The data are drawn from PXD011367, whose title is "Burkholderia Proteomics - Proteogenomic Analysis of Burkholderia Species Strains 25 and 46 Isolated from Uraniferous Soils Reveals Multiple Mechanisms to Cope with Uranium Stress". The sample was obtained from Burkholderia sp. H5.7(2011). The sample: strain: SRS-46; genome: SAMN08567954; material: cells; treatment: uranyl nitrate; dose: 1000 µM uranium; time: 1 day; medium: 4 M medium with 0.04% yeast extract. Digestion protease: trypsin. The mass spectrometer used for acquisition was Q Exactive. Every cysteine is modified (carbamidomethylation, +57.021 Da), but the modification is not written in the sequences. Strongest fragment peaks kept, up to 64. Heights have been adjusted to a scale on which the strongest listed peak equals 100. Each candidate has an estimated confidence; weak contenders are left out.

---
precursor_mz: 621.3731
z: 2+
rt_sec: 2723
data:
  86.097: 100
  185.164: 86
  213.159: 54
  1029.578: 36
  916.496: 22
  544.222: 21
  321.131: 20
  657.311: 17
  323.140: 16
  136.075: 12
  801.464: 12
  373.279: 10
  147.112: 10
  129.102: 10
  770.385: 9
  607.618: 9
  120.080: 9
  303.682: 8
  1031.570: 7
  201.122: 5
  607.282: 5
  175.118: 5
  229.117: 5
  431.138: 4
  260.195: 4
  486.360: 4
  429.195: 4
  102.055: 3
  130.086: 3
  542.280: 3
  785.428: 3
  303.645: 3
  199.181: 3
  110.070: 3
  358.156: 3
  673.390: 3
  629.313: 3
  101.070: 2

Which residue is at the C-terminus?
Residue: lysine (K).

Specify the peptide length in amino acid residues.
The peptide has 11 residues.

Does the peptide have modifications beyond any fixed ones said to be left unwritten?
Nope.

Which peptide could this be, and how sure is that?
IVLDADEIIIK [99%]

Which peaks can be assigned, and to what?
| m/z | ion |
|---|---|
| 86.097 | immonium L/I |
| 185.164 | a2 |
| 213.159 | b2 |
| 1029.578 | y9 |
| 916.496 | y8 |
| 801.464 | y7 |
| 373.279 | y3 |
| 147.112 | y1 |
| 129.102 | y1-H2O |
| 201.122 | int LD-CO |
| 229.117 | int LD |
| 431.138 | int DADE |
| 260.195 | y2 |
| 486.360 | y4 |
| 429.195 | int ADEI |
| 102.055 | immonium E |
| 130.086 | y1-NH3 |
| 358.156 | int DEI |